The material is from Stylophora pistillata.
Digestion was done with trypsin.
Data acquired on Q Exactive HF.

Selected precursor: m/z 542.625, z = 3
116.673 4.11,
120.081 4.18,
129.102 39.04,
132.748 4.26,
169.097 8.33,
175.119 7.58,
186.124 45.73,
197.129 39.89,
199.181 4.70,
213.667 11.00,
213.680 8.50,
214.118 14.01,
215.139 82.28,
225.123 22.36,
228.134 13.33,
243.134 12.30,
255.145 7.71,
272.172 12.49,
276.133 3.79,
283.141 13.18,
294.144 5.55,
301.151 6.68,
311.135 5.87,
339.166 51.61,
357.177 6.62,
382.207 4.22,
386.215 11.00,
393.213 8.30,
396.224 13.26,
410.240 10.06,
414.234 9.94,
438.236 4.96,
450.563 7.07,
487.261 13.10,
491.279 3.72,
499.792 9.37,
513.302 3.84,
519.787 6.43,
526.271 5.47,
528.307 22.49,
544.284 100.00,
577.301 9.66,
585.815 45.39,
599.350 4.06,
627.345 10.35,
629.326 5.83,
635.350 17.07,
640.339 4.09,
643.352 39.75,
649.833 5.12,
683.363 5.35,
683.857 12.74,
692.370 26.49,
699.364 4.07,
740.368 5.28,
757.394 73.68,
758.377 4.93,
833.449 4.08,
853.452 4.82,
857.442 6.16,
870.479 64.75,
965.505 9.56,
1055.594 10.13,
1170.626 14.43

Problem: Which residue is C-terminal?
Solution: Arginine, symbol R.

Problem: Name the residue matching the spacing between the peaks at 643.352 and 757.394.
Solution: A difference of 114.042 is observed; it matches asparagine (N), residue mass 114.043.

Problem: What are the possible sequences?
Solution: ELNVGDKLNVGTNPR (confident, 98%)

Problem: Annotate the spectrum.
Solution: 175.119: y1, 186.124: NV-CO internal, 214.118: NV internal, 215.139: a2, 225.123: b2-H2O, 228.134: LN internal, 243.134: b2, 255.145: y2-NH3, 272.172: y2, 301.151: GDK internal, 339.166: b3-H2O, 357.177: b3, 386.215: y3, 414.234: GDKL internal, 438.236: b4-H2O, 487.261: y4, 491.279: y9-NH3²⁺, 499.792: y9²⁺, 526.271: y5-H2O, 544.284: y5, 577.301: y11-NH3²⁺, 585.815: y11²⁺, 635.350: y12²⁺, 643.352: y6, 683.363: y13-H2O²⁺, 683.857: y13-NH3²⁺, 692.370: y13²⁺, 740.368: y7-NH3, 757.394: y7, 853.452: y8-NH3, 870.479: y8, 965.505: b9-H2O, 1170.626: y11

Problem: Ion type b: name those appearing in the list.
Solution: b2 and b3.

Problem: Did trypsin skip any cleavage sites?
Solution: 1, namely after K7.